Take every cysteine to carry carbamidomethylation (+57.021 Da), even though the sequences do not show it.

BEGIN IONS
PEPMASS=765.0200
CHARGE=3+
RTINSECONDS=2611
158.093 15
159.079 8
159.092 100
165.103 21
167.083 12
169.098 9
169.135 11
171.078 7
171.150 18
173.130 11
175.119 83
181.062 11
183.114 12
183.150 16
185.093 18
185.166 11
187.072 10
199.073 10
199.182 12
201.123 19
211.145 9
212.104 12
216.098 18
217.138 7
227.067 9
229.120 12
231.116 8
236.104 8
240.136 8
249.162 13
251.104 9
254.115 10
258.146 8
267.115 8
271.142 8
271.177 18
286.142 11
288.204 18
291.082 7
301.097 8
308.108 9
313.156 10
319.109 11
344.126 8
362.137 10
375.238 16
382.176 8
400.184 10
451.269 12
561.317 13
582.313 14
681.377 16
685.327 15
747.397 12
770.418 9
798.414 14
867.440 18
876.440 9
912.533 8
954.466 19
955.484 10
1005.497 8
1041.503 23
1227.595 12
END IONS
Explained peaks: 175.119: y1 +R, 288.204: y2 +L, 451.269: y3 +Y, 582.313: y4 +M, 681.377: y5 +V, 867.440: y7 +GE, 954.466: y8 +S, 1041.503: y9 +S, 1227.595: y10 +W, 308.108: b2 +FC, 158.093: y1-NH3, 271.177: y2-NH3, 286.142: internal GEV, 301.097: internal CGT-H2O, 319.109: internal CGT, 400.184: internal PSSQ, 159.092: imm(W)
Putative peptide: FCGTSLPSSQWSSGEVMYLR isolated at M+1
Match confidence: 0.90
Other possibilities: none close
Modifications: only the fixed ones | Elemental formula: C100H150N26O32S2 | Monoisotopic mass: 2291.0351 Da | Backbone bonds with an ion: 10 of 19 | From protein: Cubilin (CUBN, O60494) | Observed mass: 2292.038 Da (M+1 peak) | Stretches of unproven order: F1-C2, G3-Q10, G14-E15

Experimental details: The analysed material came from Homo sapiens. Urinary exosomes isolated from human urine; proteins digested, peptides fractionated for deep proteome analysis; ubiquitin-remnant (K-GG) peptides enriched by immunoprecipitation; LC-MS/MS on Q Exactive. Conditions of this sample: material: urinary exosomes. Protein cleavage by trypsin. Fragmentation technique: HCD.